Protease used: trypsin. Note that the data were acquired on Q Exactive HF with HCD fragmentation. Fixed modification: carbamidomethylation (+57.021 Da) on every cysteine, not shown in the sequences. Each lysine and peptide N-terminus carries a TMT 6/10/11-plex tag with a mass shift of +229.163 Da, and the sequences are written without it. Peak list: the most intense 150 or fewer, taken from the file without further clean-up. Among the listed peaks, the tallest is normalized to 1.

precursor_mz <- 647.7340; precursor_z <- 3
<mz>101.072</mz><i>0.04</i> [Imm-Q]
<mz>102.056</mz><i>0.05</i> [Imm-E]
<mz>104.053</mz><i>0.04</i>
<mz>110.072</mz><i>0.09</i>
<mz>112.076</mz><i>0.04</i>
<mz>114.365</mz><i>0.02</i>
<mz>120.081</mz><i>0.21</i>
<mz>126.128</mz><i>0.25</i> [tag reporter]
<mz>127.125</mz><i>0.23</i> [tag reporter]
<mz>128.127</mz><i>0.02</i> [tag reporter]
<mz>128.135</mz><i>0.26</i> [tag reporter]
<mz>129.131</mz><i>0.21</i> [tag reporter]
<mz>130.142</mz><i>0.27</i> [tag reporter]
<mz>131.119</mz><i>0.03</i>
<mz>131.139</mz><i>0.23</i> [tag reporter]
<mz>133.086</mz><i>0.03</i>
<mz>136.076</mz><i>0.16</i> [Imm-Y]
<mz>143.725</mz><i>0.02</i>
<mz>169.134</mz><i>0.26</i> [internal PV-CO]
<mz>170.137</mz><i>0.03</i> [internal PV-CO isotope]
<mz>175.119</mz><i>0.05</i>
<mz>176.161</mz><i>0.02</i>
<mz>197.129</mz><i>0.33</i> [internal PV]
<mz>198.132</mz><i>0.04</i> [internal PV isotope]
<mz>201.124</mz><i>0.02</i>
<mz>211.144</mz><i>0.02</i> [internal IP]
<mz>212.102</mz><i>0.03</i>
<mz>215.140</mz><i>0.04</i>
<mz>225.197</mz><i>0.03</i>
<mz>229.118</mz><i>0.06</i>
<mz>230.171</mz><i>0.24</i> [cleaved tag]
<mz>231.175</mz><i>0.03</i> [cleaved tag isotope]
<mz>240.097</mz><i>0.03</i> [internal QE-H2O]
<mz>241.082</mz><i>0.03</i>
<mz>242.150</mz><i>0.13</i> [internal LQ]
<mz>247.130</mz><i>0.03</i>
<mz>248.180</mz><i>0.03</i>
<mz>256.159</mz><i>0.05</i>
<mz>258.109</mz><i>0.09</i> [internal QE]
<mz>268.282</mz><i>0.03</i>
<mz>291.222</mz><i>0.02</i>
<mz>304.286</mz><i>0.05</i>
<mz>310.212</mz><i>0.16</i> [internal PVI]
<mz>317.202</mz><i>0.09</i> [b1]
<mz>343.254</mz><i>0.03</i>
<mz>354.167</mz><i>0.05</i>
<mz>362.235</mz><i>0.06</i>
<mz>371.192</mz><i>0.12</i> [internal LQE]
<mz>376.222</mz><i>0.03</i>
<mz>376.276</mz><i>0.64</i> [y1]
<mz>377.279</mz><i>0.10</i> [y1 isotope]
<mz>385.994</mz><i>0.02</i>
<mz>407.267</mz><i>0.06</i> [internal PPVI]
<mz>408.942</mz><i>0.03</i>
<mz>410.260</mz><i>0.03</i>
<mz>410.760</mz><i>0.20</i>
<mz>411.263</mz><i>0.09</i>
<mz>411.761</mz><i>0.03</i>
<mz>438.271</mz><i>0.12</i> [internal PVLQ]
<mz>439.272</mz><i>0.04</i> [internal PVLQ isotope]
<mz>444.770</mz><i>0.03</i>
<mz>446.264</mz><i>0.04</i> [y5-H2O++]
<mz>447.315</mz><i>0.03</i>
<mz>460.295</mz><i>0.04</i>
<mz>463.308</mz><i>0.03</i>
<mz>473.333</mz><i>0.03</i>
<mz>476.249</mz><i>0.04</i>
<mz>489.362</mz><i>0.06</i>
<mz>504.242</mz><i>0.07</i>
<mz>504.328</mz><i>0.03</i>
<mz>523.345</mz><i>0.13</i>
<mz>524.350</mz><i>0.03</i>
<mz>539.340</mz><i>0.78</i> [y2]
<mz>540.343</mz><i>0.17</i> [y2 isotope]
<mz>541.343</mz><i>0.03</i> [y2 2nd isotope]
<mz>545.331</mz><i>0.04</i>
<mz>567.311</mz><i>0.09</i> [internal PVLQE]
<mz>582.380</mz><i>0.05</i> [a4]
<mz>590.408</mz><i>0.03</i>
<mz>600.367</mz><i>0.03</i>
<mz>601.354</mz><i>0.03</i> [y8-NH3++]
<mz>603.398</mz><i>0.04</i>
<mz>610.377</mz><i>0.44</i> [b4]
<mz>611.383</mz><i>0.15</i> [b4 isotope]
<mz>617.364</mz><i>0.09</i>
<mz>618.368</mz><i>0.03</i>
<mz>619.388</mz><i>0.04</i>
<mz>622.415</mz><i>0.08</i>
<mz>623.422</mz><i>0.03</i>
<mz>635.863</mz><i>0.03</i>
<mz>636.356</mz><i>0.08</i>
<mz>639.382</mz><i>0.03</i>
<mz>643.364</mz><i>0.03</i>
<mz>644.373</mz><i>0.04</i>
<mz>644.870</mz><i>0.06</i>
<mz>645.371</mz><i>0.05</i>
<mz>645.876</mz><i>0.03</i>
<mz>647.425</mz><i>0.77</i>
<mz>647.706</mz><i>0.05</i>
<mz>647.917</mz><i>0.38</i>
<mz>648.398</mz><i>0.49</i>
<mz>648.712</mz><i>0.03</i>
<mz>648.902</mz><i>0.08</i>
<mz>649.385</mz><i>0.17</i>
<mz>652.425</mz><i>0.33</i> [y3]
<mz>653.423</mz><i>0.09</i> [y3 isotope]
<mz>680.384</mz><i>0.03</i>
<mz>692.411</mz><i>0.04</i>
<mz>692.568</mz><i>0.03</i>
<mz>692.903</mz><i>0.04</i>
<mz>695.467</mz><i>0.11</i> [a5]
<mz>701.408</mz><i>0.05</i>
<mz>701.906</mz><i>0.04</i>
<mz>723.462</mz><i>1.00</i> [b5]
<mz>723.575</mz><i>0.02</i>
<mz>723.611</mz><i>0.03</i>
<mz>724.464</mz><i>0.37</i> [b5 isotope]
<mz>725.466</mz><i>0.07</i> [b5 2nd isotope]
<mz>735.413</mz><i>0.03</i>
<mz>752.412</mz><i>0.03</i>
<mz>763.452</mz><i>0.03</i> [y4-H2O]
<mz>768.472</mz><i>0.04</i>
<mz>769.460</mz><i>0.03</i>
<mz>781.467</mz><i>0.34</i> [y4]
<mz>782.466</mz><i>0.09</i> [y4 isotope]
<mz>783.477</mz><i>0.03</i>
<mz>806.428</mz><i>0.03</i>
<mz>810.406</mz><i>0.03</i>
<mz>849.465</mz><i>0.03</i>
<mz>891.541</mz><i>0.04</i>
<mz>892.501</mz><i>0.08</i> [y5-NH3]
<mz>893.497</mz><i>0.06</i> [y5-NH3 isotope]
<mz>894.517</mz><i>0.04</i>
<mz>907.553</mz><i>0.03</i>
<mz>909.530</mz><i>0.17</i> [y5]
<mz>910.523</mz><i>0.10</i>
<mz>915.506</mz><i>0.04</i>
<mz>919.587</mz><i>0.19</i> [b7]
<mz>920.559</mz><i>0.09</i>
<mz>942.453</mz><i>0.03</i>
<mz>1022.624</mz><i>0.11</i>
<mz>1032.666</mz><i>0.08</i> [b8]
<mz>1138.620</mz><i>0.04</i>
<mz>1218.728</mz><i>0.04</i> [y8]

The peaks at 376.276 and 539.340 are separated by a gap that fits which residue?
The two peaks differ by 163.064; this matches tyrosine (Y), residue mass 163.063.

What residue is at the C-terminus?
Lysine (K)

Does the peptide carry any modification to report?
No, none.

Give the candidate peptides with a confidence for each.
1) SPPVIPVLQEIYK [very high]

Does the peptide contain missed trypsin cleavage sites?
No missed cleavages.